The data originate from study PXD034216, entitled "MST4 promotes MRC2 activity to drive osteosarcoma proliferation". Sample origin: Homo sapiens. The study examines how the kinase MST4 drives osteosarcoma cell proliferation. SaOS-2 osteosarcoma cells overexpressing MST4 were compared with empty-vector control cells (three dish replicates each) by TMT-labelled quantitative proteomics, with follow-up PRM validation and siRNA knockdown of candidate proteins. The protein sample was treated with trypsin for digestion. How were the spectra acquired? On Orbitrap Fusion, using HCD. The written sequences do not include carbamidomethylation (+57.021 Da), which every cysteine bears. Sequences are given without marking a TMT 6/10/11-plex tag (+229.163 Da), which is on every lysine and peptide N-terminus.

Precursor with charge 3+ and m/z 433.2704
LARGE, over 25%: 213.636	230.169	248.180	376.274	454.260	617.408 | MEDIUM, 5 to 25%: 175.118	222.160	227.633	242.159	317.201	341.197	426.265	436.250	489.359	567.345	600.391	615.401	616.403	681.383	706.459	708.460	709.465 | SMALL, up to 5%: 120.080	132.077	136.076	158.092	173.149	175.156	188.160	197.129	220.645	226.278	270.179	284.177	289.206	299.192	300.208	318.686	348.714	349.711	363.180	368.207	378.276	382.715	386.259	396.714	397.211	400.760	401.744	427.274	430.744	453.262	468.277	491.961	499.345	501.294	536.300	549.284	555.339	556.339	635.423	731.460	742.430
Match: SHLNQLK - near certain, 99%
Formula: C52[13C]8H102N14[15N]2O15; Theoretical neutral mass: 1296.7920 Da; Mass error: -2.0 ppm; From protein: tRNA dimethylallyltransferase (TRIT1, Q9H3H1); Protein positions: 418-424; Protein's organism: Homo sapiens
Explained peaks: 376.274 = y1, 489.359 = y2, 617.408 = y3, 731.460 = y4, 317.201 = b1, 454.260 = b2, 227.633 = b2^2, 567.345 = b3, 284.177 = b3^2, 681.383 = b4, 341.197 = b4^2, 600.391 = y3-NH3, 436.250 = b2-H2O, 396.714 = b5-NH3^2, 289.206 = a1, 426.265 = a2, 230.169 = cleaved tag